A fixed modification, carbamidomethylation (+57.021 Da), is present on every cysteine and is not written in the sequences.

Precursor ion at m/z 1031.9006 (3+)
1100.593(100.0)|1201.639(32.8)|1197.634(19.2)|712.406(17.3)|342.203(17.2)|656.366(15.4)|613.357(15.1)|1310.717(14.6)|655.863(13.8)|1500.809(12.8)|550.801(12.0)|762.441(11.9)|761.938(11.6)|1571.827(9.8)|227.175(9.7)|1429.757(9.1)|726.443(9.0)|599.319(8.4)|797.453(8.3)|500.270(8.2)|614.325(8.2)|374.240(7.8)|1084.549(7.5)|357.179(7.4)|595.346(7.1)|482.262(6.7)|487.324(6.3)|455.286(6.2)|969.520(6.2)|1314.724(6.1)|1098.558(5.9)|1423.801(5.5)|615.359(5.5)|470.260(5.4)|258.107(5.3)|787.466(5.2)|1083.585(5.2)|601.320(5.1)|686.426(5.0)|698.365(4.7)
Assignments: 374.240 y3 +NLK, 487.324 y4 +L, 787.466 y7 +TAQ, 1100.593 y10 +PSE, 550.801 y10^2, 1201.639 y11 +T, 601.320 y11^2, 1314.724 y12 +L, 1429.757 y13 +D, 1571.827 y15 +AA, 227.175 b2 +II, 342.203 b3 +D, 455.286 b4 +L, 613.357 b6 +SA, 726.443 b7 +I, 969.520 b9 +QD, 1098.558 b10 +E, 1197.634 b11 +V, 1310.717 b12 +I, 1423.801 b13 +L, 595.346 b6-18, 258.107 internal AAD, 357.179 internal IQD
Peptide: IIDLSAIQDEVILVAADLTPSETAQLNLK (prob. 99%)
Formula: C137H233N33O47
Theoretical neutral mass: 3092.6857 Da
Precursor error: -1.8 ppm
Explained intensity: 67%
Cleavages seen: 18 of 28
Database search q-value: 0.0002
Source protein: Phosphoenolpyruvate-protein phosphotransferase (ptsI, P08839)
Protein positions: 146-174
Organism: Escherichia coli
Measured neutral mass: 3092.680 Da

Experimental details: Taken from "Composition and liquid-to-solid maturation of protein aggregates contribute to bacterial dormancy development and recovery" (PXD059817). The material is from Escherichia coli. The study examines how protein aggregation, especially of energy-related proteins, drives ATP depletion and dormancy in Escherichia coli, and how aggregates mature from liquid-like condensates to solid aggregates during the transition from persister to viable-but-nonculturable state. Insoluble protein aggregates were isolated from cultures and analysed by proteomics; only one run is deposited. Sample details: material: cells; extract: insoluble protein aggregates (detergent-washed pellet). Protease for the digest: trypsin. Instrument | Q Exactive HF.